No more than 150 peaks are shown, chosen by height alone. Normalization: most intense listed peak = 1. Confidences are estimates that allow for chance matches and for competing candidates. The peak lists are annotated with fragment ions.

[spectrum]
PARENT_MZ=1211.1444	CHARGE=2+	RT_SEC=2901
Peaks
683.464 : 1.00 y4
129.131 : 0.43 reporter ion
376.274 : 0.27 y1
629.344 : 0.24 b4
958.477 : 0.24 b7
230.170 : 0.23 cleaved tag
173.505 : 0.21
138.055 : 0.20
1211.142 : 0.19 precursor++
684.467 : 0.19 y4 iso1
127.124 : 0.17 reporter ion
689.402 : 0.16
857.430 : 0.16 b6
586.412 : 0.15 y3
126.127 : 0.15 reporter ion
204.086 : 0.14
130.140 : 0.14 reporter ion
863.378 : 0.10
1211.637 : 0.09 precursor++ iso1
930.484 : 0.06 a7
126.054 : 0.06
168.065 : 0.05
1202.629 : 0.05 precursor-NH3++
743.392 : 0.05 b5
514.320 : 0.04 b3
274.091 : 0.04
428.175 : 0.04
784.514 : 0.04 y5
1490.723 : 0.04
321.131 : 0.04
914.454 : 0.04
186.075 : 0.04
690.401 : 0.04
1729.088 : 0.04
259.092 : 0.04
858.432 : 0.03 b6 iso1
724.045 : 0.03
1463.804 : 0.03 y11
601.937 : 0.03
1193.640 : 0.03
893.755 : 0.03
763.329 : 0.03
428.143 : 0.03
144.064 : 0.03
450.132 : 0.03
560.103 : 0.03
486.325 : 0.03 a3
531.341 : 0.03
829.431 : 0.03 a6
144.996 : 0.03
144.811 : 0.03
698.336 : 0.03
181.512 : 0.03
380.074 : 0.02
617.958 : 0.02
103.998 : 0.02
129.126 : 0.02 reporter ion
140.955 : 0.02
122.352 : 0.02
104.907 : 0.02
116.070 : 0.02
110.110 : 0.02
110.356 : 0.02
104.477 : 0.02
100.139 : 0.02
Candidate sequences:
  (tmt)-GNIDNNTPYANSFTPPIK(tmt), confident, 99%
Modifications: a TMT 6/10/11-plex tag on the N-terminus and a TMT 6/10/11-plex tag on K18 | Elemental formula: C103[13C]8H171N25[15N]2O33 | Theoretical neutral mass: 2420.2742 Da | Mass error: +0.0 ppm | Intensity explained: 68% | Protein's organism: Homo sapiens | Precursor neutral mass: 2420.274 Da

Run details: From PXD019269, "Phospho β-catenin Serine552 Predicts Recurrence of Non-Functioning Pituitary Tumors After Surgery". Taxon: Homo sapiens. Experimental condition: material: pituitary tumour tissue; clinical group: non-functioning pituitary tumour; extract: TiO2 phosphopeptide enrichment; tmt channels: non-invasive/non-recurrent (126), invasive (127, 129), recurrent (130); fraction: bRPLC fraction 10. Protein cleavage by trypsin. The instrument was LTQ Orbitrap, and the fragmentation method was HCD.